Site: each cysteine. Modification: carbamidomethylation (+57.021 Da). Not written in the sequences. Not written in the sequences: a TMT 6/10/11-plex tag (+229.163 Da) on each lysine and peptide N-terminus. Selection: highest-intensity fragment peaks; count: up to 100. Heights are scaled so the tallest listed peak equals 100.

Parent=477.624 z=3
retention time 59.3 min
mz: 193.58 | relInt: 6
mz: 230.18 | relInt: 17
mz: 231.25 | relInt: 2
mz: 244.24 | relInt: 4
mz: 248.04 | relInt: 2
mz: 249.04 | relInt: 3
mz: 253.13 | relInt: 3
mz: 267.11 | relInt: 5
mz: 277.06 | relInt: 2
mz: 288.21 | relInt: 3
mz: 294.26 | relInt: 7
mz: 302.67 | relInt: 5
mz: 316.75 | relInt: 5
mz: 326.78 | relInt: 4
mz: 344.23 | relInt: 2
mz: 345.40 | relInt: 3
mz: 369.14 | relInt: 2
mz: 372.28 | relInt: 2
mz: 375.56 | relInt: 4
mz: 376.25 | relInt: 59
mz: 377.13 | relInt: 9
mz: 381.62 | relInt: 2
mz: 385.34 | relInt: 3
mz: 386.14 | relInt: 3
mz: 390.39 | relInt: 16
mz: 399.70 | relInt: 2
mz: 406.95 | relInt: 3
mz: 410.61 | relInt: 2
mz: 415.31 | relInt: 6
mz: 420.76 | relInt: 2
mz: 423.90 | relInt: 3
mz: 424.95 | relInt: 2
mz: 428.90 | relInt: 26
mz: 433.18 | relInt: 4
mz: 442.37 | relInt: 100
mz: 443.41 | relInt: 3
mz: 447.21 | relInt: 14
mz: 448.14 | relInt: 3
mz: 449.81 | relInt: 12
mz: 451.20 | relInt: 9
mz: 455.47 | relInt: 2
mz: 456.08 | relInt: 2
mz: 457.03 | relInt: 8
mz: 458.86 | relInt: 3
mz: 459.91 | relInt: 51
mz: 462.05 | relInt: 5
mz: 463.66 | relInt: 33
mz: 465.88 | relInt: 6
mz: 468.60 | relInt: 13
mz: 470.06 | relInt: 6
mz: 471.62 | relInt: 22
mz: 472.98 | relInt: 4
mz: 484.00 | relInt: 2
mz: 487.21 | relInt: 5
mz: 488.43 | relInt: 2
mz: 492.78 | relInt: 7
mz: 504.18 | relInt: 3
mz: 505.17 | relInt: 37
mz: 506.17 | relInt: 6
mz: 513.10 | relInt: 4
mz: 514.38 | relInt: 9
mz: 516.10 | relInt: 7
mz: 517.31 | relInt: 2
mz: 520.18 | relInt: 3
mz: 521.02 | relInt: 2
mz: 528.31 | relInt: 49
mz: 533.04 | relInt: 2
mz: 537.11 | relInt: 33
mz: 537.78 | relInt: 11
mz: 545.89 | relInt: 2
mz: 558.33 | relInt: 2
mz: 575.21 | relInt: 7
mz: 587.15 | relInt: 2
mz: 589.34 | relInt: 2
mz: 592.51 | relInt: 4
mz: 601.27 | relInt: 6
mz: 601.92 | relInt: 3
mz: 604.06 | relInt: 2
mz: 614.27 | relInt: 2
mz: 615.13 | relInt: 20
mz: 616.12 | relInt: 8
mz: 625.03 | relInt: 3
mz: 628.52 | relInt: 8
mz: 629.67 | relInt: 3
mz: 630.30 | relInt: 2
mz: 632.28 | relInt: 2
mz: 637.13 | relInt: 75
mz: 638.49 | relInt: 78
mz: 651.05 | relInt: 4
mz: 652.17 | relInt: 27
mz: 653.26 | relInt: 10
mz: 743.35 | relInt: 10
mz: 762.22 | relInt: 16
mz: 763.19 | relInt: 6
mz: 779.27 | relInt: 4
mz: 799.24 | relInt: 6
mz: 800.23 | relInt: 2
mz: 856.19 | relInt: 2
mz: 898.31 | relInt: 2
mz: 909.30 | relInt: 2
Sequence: RFVFFEK
Reliability: confident, 99%
Not ruled out: none
Chemical formula: C65[13C]8H109N13[15N]2O14; Cleavages seen: 6 of 6; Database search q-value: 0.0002; From protein: Vacuolar protein sorting-associated protein 11 homolog (Vps11, Q91W86); Residues: 9-15; Taxon: Mus musculus
Fragment annotation:
  376.25 y1+
  377.13 y1+ isotope
  386.14 b1+
  390.39 b4++
  449.81 y5++
  463.66 b5++
  471.62 p-H2O+++
  505.17 y2+
  506.17 y2+ isotope
  514.38 y6-H2O++
  528.31 b6++
  615.13 b3-NH3+
  616.12 b3-NH3+ isotope
  632.28 b3+
  652.17 y3+
  653.26 y3+ isotope

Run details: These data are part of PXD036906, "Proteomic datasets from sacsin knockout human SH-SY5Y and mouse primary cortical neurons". The sample was obtained from Mus musculus. For digestion, trypsin was used. The fragmentation method was CID. Expect fragment mass errors of up to 0.5 m/z.